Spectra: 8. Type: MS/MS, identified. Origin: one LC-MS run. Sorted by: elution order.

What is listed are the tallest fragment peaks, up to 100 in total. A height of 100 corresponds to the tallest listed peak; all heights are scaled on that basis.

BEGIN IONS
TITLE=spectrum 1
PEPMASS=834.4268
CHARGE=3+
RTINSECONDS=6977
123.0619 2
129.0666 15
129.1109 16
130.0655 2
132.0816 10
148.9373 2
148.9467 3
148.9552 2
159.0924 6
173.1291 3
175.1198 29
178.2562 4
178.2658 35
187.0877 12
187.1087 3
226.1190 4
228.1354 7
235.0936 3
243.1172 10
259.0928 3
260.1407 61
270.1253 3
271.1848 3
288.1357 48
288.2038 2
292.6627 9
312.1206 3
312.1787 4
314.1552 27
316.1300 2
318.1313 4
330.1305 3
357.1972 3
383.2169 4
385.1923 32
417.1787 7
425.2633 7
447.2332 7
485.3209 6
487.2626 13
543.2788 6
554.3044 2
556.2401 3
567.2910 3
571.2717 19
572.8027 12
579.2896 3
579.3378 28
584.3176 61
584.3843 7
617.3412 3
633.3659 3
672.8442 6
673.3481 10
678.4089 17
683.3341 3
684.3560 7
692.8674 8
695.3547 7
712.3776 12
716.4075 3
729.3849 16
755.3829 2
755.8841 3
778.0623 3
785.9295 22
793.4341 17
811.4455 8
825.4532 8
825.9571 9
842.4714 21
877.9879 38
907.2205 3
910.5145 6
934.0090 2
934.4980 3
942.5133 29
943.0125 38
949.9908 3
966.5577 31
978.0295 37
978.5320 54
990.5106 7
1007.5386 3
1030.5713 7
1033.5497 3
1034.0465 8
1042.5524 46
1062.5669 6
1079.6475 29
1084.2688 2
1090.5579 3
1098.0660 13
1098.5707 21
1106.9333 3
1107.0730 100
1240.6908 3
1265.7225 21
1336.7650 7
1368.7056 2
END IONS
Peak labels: [(159.0924, "imm(W)"), (175.1198, "y1"), (259.0928, "int. EE"), (260.1407, "a2"), (270.1253, "b2-H2O"), (288.1357, "b2"), (288.2038, "y2"), (312.1206, "int. EEA-H2O"), (316.1300, "int. WE"), (330.1305, "int. EEA"), (417.1787, "b3"), (425.2633, "y3"), (447.2332, "y7-NH3²⁺"), (554.3044, "y4"), (572.8027, "y9²⁺"), (672.8442, "y11²⁺"), (673.3481, "y11²⁺ 13C"), (729.3849, "y12²⁺"), (785.9295, "y13²⁺"), (842.4714, "y14²⁺"), (877.9879, "y15²⁺"), (942.5133, "y16²⁺"), (943.0125, "y16²⁺ 13C"), (978.0295, "y17²⁺"), (978.5320, "y17²⁺ 13C"), (990.5106, "y8-NH3"), (1007.5386, "y8"), (1033.5497, "y18-H2O²⁺"), (1034.0465, "y18-NH3²⁺"), (1042.5524, "y18²⁺"), (1098.0660, "y19-H2O²⁺"), (1098.5707, "y19-H2O²⁺ 13C"), (1107.0730, "y19²⁺")]
Peptide call: TWEEAEALLIAEHPAREEHIR picked at isotope +1
Posterior probability: 0.99
Matched intensity: 52%
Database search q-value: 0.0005

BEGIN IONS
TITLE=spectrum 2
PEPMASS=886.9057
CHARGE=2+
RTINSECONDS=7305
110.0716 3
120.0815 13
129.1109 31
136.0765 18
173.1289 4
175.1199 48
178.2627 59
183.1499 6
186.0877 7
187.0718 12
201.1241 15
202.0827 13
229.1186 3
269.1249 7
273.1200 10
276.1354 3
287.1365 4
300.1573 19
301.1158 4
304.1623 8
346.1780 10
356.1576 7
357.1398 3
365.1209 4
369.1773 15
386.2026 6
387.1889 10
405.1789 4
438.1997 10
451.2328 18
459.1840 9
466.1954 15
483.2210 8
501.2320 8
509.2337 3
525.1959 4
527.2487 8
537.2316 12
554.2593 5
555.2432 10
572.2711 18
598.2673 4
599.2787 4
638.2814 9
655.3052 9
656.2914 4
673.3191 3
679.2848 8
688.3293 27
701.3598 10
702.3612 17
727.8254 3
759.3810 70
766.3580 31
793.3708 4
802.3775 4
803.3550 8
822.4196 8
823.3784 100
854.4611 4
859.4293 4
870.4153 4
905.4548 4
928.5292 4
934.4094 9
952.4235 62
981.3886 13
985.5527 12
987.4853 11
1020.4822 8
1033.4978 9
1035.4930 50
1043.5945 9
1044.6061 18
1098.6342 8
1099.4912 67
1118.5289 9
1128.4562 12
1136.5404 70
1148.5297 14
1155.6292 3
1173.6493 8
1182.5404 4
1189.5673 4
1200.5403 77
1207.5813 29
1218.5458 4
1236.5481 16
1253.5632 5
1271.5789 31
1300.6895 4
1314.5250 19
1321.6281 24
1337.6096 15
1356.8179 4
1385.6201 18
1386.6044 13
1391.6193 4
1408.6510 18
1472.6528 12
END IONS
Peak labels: [(120.0815, "imm(F)"), (173.1289, "int. LS-CO"), (175.1199, "y1"), (186.0877, "int. NA"), (187.0718, "b2"), (201.1241, "int. LS"), (202.0827, "int. SN"), (229.1186, "int. DL"), (273.1200, "int. SNA"), (287.1365, "y2-NH3"), (300.1573, "b3"), (304.1623, "y2"), (369.1773, "b4-H2O"), (386.2026, "int. LSNA"), (387.1889, "b4"), (451.2328, "y3"), (483.2210, "b5-H2O"), (501.2320, "b5"), (554.2593, "b6-H2O"), (555.2432, "b6-NH3"), (572.2711, "b6"), (598.2673, "y4"), (655.3052, "b7-H2O"), (656.2914, "b7-NH3"), (673.3191, "b7"), (702.3612, "y6-CH4SO"), (727.8254, "y13-H2O²⁺"), (759.3810, "y7-CH4SO"), (766.3580, "y6"), (793.3708, "y14²⁺"), (802.3775, "b8-H2O"), (803.3550, "b8-NH3"), (823.3784, "y7"), (934.4094, "y8-H2O"), (952.4235, "y8"), (1035.4930, "y9-CH4SO"), (1099.4912, "y9"), (1136.5404, "y10-CH4SO"), (1200.5403, "y10"), (1207.5813, "y11-CH4SO"), (1253.5632, "y11-H2O"), (1271.5789, "y11"), (1321.6281, "y12-CH4SO"), (1385.6201, "y12"), (1408.6510, "y13-CH4SO"), (1472.6528, "y13")]
Peptide call: ADLSNATFEGPAM[+15.9949]FER picked at isotope +1
Posterior probability: 0.99
Matched intensity: 65%
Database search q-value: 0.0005

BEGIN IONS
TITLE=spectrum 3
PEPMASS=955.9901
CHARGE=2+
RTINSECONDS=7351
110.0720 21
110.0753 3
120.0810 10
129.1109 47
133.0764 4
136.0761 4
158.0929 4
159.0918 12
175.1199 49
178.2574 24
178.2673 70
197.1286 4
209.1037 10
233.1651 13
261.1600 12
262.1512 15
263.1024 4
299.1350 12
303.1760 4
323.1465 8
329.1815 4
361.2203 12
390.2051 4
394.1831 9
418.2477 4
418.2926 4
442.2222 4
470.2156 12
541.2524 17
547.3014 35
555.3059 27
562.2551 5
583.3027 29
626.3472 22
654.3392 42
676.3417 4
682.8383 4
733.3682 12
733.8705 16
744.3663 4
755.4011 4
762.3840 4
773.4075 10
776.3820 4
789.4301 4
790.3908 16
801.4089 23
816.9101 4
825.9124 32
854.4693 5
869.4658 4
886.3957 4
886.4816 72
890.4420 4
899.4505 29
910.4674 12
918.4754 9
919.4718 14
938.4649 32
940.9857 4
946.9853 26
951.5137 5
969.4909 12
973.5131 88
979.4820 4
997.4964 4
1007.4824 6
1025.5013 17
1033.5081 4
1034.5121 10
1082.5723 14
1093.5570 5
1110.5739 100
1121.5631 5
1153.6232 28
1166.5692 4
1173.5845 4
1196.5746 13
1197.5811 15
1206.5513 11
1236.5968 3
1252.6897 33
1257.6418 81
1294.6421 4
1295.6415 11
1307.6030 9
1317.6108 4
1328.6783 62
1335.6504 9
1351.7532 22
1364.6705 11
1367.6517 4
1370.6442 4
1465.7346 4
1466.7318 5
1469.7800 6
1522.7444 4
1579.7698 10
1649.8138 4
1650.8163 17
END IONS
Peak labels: [(110.0720, "imm(H)"), (120.0810, "imm(F)"), (158.0929, "y1-NH3"), (159.0918, "imm(W)"), (175.1199, "y1"), (209.1037, "int. HA"), (233.1651, "a2"), (261.1600, "b2"), (262.1512, "y2"), (323.1465, "int. AGGH"), (361.2203, "y3"), (547.3014, "y4"), (555.3059, "a6"), (583.3027, "b6"), (654.3392, "b7"), (676.3417, "y5"), (682.8383, "b13²⁺"), (733.3682, "y12²⁺"), (733.8705, "y12²⁺ 13C"), (773.4075, "a8"), (789.4301, "y6"), (790.3908, "y14²⁺"), (801.4089, "b8"), (816.9101, "y15-H2O²⁺"), (825.9124, "y15²⁺"), (869.4658, "y7-NH3"), (886.4816, "y7"), (890.4420, "y16-H2O²⁺"), (899.4505, "y16²⁺"), (910.4674, "a9"), (938.4649, "b9"), (946.9853, "prec-H2O²⁺"), (973.5131, "y8"), (997.4964, "a10"), (1007.4824, "b10-H2O"), (1025.5013, "b10"), (1093.5570, "y9-NH3"), (1110.5739, "y9"), (1257.6418, "y10"), (1328.6783, "y11"), (1364.6705, "b13"), (1465.7346, "y12"), (1466.7318, "y12 13C"), (1522.7444, "y13"), (1579.7698, "y14"), (1649.8138, "b15"), (1650.8163, "y15")]
Peptide call: IFAGGHAFHSPLEWVSR
Posterior probability: 0.99
Matched intensity: 65%
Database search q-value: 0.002
Cleavage: one end was not made by the enzyme

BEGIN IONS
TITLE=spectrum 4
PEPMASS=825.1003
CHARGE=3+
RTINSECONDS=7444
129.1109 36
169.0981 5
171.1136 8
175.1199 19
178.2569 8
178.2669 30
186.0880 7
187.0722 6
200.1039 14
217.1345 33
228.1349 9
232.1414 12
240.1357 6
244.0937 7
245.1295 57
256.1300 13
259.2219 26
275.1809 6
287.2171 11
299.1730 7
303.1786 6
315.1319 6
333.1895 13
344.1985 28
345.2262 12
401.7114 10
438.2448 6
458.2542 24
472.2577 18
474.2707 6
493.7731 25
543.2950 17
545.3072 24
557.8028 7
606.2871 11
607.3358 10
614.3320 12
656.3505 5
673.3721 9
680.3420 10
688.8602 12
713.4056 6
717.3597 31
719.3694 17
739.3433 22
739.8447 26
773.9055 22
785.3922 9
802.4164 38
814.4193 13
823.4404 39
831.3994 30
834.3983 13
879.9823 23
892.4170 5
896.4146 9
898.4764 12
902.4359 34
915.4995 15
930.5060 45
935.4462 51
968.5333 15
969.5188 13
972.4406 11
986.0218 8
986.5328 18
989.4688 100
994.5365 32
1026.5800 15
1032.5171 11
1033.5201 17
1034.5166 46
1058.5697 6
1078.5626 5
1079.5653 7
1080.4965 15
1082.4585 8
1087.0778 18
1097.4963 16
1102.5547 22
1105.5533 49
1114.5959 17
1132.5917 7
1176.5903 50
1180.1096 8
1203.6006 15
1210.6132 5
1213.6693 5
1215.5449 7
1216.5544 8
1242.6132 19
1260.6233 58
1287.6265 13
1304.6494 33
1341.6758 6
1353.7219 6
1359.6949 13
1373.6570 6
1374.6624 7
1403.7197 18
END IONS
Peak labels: [(171.1136, "b2"), (175.1199, "y1"), (244.0937, "int. GEG"), (315.1319, "int. EGQ"), (333.1895, "y3"), (680.3420, "y6"), (717.3597, "y13²⁺"), (773.9055, "y14²⁺"), (823.4404, "y15²⁺"), (879.9823, "y16²⁺"), (892.4170, "y8"), (930.5060, "y17²⁺"), (986.0218, "y18-NH3²⁺"), (994.5365, "y18²⁺"), (1058.5697, "y19²⁺"), (1078.5626, "y20-NH3²⁺"), (1087.0778, "y20²⁺"), (1105.5533, "y10"), (1180.1096, "y22²⁺")]
Peptide call: LGEGQQTIVLTVQGRPDFAESAR picked at isotope +1
Posterior probability: 0.99
Matched intensity: 20%
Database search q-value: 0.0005

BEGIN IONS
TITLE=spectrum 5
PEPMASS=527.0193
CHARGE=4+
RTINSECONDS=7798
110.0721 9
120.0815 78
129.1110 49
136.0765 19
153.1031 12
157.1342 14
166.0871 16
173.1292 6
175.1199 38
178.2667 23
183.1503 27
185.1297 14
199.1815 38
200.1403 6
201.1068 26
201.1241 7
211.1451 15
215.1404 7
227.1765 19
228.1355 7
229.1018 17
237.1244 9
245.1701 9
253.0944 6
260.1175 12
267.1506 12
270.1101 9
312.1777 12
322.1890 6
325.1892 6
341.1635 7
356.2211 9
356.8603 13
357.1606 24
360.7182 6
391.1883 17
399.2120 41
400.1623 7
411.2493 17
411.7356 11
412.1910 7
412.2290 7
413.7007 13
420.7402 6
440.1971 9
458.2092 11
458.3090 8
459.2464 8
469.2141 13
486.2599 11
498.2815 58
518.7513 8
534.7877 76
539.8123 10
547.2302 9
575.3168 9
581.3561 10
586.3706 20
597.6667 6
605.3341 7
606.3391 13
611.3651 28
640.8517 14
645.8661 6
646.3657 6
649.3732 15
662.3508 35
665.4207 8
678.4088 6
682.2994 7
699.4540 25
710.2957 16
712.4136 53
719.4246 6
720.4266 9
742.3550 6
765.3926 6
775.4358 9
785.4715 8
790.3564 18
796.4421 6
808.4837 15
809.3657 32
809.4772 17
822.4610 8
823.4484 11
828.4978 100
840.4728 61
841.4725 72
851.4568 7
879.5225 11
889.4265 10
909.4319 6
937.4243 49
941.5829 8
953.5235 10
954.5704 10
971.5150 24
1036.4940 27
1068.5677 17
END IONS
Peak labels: [(110.0721, "imm(H)"), (120.0815, "imm(F)"), (136.0765, "imm(Y)"), (175.1199, "y1"), (200.1403, "int. VQ-CO"), (201.1068, "int. PM-CO"), (215.1404, "int. TL"), (228.1355, "int. VQ"), (229.1018, "int. PM"), (253.0944, "int. DH"), (267.1506, "a2"), (312.1777, "y2"), (325.1892, "int. QVP"), (356.8603, "y9³⁺"), (357.1606, "int. PMQ"), (399.2120, "y3"), (400.1623, "int. FDH"), (411.7356, "y7-H2O²⁺"), (412.2290, "y7-NH3²⁺"), (420.7402, "y7²⁺"), (458.2092, "int. PMQT"), (469.2141, "b7²⁺"), (486.2599, "y8²⁺"), (498.2815, "y4"), (518.7513, "b8²⁺"), (534.7877, "y9²⁺"), (547.2302, "b4"), (575.3168, "y10-H2O²⁺"), (611.3651, "y5"), (682.2994, "a5"), (710.2957, "b5"), (712.4136, "y6"), (809.3657, "b6"), (822.4610, "y7-H2O"), (823.4484, "y7-NH3"), (840.4728, "y7"), (841.4725, "y7 13C"), (909.4319, "a7"), (937.4243, "b7"), (971.5150, "y8"), (1036.4940, "b8"), (1068.5677, "y9")]
Peptide call: FFDHYVQVPMQTLVSHR picked at isotope +1
Posterior probability: 0.99
Matched intensity: 54%
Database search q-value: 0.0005

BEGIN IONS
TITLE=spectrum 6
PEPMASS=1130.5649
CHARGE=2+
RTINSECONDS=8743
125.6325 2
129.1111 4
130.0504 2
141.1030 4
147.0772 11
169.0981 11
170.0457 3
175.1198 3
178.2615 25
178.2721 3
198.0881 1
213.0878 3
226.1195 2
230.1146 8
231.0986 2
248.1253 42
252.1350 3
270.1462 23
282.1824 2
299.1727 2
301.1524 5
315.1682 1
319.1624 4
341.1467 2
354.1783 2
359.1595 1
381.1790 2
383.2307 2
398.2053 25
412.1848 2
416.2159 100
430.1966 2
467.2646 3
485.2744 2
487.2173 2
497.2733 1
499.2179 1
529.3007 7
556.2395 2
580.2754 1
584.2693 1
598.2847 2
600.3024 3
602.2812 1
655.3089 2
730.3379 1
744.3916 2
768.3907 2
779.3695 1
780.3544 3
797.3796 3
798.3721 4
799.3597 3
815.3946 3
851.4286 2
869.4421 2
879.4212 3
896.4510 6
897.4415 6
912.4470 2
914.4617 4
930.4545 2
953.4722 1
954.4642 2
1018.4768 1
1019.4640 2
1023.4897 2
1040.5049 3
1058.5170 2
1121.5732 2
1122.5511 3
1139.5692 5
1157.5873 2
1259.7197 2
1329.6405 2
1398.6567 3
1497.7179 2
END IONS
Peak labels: [(130.0504, "y1-NH3"), (141.1030, "int. PA-CO"), (147.0772, "y1"), (169.0981, "int. PA"), (230.1146, "y2-H2O"), (231.0986, "y2-NH3"), (248.1253, "y2"), (252.1350, "int. PAT-H2O"), (270.1462, "int. PAT"), (282.1824, "int. LPA"), (299.1727, "b3"), (301.1524, "y3-H2O"), (315.1682, "int. QSV"), (319.1624, "y3"), (359.1595, "int. SVGD"), (383.2307, "int. LPAT"), (398.2053, "y4-H2O"), (416.2159, "y4"), (430.1966, "int. QSVD"), (467.2646, "b5-H2O"), (485.2744, "b5"), (529.3007, "y5"), (600.3024, "b6"), (744.3916, "y8"), (797.3796, "b8-H2O"), (798.3721, "b8-NH3"), (815.3946, "b8"), (896.4510, "b9-H2O"), (897.4415, "b9-NH3"), (914.4617, "b9"), (953.4722, "b10-H2O"), (954.4642, "b10-NH3"), (1040.5049, "b11-H2O"), (1058.5170, "b11"), (1139.5692, "b12-H2O"), (1157.5873, "b12"), (1329.6405, "b14"), (1398.6567, "b15-H2O"), (1497.7179, "b16-H2O")]
Peptide call: LGQSVDNTVGSVGDSVGASLPATQ picked at isotope +1
Posterior probability: 0.99
Matched intensity: 76%
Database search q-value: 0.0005

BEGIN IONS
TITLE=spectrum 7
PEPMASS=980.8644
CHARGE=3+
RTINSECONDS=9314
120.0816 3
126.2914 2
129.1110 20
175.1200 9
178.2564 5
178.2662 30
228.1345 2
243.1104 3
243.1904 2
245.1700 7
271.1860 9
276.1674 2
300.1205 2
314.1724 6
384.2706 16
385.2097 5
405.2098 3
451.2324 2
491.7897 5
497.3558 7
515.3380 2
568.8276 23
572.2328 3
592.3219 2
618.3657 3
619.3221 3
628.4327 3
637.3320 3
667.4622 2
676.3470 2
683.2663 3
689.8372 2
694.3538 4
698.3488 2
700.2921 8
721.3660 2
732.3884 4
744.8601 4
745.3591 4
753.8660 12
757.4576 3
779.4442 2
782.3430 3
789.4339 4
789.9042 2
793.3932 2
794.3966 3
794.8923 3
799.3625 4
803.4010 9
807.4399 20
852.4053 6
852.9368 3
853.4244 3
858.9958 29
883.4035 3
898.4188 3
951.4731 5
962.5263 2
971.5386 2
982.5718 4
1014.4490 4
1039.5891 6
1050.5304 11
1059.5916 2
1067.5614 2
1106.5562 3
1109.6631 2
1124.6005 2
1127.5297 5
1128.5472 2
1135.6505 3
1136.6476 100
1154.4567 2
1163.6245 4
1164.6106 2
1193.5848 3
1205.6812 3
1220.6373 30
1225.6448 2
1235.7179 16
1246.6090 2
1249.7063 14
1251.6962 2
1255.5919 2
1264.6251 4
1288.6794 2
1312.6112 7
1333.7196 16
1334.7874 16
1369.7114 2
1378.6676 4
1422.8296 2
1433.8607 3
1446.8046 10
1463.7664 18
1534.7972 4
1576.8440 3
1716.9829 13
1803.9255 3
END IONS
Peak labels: [(175.1200, "y1"), (228.1345, "int. QV"), (243.1104, "int. NQ"), (300.1205, "int. PSD"), (314.1724, "b3"), (451.2324, "b4"), (491.7897, "y8²⁺"), (515.3380, "y4"), (568.8276, "y10²⁺"), (572.2328, "int. PSDSAN"), (618.3657, "y11²⁺"), (619.3221, "b6-H2O"), (637.3320, "b6"), (676.3470, "b7-H2O"), (689.8372, "b14²⁺"), (694.3538, "b7"), (744.8601, "b15-H2O²⁺"), (745.3591, "b15-NH3²⁺"), (753.8660, "b15²⁺"), (757.4576, "y6"), (779.4442, "a8"), (789.4339, "b8-H2O"), (794.3966, "b16-H2O²⁺"), (794.8923, "b16-NH3²⁺"), (803.4010, "b16²⁺"), (807.4399, "b8"), (852.9368, "b17²⁺"), (982.5718, "y8"), (1039.5891, "y9"), (1106.5562, "b11"), (1136.6476, "y10"), (1193.5848, "b12"), (1235.7179, "y11"), (1246.6090, "b13-H2O"), (1264.6251, "b13"), (1334.7874, "y12"), (1378.6676, "b14"), (1433.8607, "y13"), (1803.9255, "b18")]
Peptide call: EALHSVGLPSDSANQVVVPGPQLEQVLR picked at isotope +1
Posterior probability: 0.99
Matched intensity: 45%
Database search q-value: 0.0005

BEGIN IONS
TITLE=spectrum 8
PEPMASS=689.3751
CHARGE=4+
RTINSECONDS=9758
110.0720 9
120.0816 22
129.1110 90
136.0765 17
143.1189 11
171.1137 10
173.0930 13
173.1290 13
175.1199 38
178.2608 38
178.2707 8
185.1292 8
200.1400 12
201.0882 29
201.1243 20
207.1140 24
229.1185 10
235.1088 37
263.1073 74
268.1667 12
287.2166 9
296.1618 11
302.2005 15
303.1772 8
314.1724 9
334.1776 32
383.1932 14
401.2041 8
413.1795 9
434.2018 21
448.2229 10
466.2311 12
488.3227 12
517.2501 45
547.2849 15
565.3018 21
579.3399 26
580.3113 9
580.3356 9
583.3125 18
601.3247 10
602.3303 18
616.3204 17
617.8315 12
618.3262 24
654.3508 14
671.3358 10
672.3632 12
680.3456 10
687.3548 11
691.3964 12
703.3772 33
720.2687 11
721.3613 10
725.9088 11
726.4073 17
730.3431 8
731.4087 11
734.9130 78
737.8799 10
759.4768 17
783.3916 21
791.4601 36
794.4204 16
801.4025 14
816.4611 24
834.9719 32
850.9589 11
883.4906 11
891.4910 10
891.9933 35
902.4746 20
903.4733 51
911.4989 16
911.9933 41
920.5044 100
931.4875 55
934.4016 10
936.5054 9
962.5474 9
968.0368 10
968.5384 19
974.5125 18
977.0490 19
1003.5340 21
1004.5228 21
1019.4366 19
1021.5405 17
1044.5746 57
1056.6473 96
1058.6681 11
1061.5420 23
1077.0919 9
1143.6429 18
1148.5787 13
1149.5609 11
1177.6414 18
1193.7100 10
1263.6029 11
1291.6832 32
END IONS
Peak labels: [(110.0720, "imm(H)"), (173.0930, "a2"), (175.1199, "y1"), (201.0882, "b2"), (296.1618, "b3-H2O"), (314.1724, "b3"), (383.1932, "b4-H2O"), (401.2041, "b4"), (413.1795, "int. STSH"), (488.3227, "y4"), (583.3125, "b6-H2O"), (601.3247, "b6"), (602.3303, "b6 13C"), (654.3508, "b7-H2O"), (672.3632, "b7"), (691.3964, "y13²⁺"), (725.9088, "y14-H2O²⁺"), (726.4073, "y14-NH3²⁺"), (734.9130, "y14²⁺"), (759.4768, "y7"), (783.3916, "b8-H2O"), (791.4601, "y15²⁺"), (801.4025, "b8"), (834.9719, "y16²⁺"), (891.9933, "y17²⁺"), (911.4989, "y18-H2O²⁺"), (911.9933, "y18-NH3²⁺"), (920.5044, "y18²⁺"), (968.0368, "y19-H2O²⁺"), (968.5384, "y19-NH3²⁺"), (977.0490, "y19²⁺"), (1056.6473, "y10"), (1077.0919, "y21²⁺"), (1193.7100, "y11")]
Peptide call: EALSTVAEIGNSLSTSHPTVGTLSLIR picked at isotope +1
Posterior probability: 0.99
Matched intensity: 38%
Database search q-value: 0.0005

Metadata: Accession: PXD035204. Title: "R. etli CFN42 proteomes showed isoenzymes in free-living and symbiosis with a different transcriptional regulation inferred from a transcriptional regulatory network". The sample material stems from Rhizobium etli CFN 42. Experimental condition: strain: CFN42; material: bacteroids from root nodules; setting: symbiosis with Phaseolus vulgaris; time: 18 days post-inoculation. The peptides come from proteins digested with trypsin. Spectra were acquired by HCD fragmentation; the instrument was LTQ.